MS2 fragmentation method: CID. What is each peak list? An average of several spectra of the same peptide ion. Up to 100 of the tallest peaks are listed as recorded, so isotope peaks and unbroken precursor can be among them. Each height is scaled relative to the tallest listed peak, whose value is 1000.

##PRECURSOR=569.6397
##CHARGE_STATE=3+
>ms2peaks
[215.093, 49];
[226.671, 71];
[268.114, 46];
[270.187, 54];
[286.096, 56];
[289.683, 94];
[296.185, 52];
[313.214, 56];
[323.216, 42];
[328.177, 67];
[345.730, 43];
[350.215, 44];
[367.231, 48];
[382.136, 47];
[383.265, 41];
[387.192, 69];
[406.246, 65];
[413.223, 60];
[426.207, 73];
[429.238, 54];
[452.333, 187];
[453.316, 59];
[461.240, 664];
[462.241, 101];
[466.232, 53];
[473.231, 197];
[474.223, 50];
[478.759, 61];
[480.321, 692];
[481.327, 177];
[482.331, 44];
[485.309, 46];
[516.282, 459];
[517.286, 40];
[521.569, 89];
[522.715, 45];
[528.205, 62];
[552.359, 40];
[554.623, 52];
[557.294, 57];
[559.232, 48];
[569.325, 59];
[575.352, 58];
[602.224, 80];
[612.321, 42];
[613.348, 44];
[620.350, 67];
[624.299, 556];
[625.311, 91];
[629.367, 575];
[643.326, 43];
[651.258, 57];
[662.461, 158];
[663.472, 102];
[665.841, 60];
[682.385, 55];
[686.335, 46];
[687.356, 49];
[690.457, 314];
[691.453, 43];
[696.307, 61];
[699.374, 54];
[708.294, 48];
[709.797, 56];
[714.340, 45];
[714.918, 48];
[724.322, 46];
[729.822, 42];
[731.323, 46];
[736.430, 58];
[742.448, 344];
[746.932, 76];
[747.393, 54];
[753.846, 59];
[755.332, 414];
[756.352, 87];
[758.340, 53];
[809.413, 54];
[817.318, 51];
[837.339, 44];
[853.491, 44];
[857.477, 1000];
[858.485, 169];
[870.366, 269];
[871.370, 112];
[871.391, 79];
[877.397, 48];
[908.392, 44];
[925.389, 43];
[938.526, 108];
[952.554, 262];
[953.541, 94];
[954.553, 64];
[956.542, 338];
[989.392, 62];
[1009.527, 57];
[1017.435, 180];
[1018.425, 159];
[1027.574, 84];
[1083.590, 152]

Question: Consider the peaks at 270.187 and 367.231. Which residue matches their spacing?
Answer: Here the gap is 97.044, a match for proline (P) with its residue mass of 97.053.

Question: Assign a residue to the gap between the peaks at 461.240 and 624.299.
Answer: It works out to 163.059, which fits tyrosine (Y) (residue mass 163.063).

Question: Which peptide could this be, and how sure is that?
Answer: RIPIPIFDMYGTGAR
Probability correct: 0.99

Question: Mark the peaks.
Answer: 270.19 -> b2, 345.73 -> b6(2+), 350.22 -> b3-17, 367.23 -> b3, 387.19 -> y4-17, 452.33 -> a4, 461.24 -> y5, 462.24 -> y5 iso1, 473.23 -> PIFD internal, 480.32 -> b4, 481.33 -> b4 iso1, 482.33 -> b4 iso2, 624.30 -> y6, 625.31 -> y6 iso1, 643.33 -> b11-18(2+), 662.46 -> a6, 663.47 -> a6 iso1, 690.46 -> b6, 691.45 -> b6 iso1, 755.33 -> y7, 870.37 -> y8, 871.37 -> y8 iso1, 952.55 -> b8, 1017.44 -> y9, 1018.43 -> y9 iso1, 1083.59 -> b9